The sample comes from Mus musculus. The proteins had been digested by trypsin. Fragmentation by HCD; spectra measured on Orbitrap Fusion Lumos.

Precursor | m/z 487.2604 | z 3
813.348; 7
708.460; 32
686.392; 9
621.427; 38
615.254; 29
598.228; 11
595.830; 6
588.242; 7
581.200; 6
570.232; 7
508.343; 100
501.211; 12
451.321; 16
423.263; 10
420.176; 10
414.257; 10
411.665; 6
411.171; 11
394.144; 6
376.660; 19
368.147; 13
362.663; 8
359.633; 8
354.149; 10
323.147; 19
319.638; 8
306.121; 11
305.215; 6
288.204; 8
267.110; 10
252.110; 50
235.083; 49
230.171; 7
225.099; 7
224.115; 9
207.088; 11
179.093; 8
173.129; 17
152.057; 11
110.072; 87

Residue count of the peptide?
The peptide is 10 residues long.

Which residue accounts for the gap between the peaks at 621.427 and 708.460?
Subtraction gives 87.033, which matches the residue mass of serine (S) (87.032).

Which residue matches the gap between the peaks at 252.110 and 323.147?
Delta = 71.037; match: alanine (A) (residue mass 71.037).

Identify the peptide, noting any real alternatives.
#1 NHAYEHSLGK(tmtpro) (confident)

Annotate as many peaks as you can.
Imm-H (110.072), internal HS-H2O (207.088), a2 (224.115), internal HS (225.099), b2-NH3 (235.083), b2 (252.110), internal EH (267.110), cleaved tag (305.215), b3-NH3 (306.121), b3 (323.147), b6-NH3 2+ (368.147), b6 2+ (376.660), b7-H2O 2+ (411.171), b7-NH3 2+ (411.665), y5-H2O 2+ (414.257), b7 2+ (420.176), y5 2+ (423.263), y1 (451.321), internal HAYE (501.211), y2 (508.343), y8-H2O 2+ (595.830), b5-NH3 (598.228), b5 (615.254), y3 (621.427), y4 (708.460)

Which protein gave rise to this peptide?
Perilipin-3 (Plin3, Q9DBG5), residues 252 to 261.

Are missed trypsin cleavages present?
Missed cleavages: none.

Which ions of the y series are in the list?
y1, y2, y3, y4 and y5.

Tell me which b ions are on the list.
b2, b3, b5, b6 and b7.